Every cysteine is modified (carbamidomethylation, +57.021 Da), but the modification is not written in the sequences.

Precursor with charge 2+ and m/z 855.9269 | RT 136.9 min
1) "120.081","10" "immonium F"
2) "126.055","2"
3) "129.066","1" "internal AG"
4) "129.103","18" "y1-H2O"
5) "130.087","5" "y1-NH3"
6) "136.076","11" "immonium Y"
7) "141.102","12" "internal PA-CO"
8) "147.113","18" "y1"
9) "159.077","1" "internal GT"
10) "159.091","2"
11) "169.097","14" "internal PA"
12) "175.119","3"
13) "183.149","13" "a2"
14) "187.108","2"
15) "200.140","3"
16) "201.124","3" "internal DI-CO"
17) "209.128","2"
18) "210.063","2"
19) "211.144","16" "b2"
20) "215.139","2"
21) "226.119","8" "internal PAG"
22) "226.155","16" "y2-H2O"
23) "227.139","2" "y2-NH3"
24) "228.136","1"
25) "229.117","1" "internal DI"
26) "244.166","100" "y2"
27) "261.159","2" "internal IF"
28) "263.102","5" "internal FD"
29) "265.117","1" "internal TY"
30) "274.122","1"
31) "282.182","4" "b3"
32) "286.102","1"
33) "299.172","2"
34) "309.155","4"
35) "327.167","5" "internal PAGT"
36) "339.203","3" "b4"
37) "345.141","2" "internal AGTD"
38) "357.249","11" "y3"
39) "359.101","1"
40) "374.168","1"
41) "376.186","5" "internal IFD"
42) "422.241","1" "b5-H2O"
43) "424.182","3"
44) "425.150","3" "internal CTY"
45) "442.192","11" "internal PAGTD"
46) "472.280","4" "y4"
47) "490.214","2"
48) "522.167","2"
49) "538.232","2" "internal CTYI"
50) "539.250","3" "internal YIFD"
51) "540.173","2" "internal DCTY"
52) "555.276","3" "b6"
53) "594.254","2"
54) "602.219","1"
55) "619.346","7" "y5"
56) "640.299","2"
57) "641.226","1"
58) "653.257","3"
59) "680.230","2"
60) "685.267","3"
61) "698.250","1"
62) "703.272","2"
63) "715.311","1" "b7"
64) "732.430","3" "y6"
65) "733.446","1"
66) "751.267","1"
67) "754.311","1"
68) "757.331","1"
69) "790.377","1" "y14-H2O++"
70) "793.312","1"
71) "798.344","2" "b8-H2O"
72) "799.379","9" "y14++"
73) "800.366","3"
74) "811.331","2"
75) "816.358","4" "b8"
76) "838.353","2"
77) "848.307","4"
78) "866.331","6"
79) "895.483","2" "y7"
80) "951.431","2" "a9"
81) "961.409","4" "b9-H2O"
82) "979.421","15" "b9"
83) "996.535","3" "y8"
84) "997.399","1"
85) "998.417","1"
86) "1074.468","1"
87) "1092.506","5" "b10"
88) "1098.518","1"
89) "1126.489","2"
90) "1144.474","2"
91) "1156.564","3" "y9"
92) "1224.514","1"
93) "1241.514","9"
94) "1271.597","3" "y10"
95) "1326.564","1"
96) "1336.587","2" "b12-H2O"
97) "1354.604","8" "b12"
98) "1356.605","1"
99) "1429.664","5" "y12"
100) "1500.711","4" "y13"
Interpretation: IPAGTDCTYIFDIPK
Est. probability: 99%
Also possible: n/a
PTMs: only the fixed ones | Precursor mass error: +3.4 ppm | Share of listed intensity explained: 80% | Cleavages seen: 14 of 14 | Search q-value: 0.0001 | Protein match: CUB-like domain-containing protein (dct-17, O02360) | Organism: Caenorhabditis elegans | Measured neutral mass: 1709.839 Da | Order not shown by the fragments: none

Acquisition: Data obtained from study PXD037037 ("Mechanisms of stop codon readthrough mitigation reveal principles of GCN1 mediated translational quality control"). The study covers Caenorhabditis elegans and Homo sapiens. Proteolysis: trypsin. Precursors were fragmented using HCD; instrument: Q Exactive HF.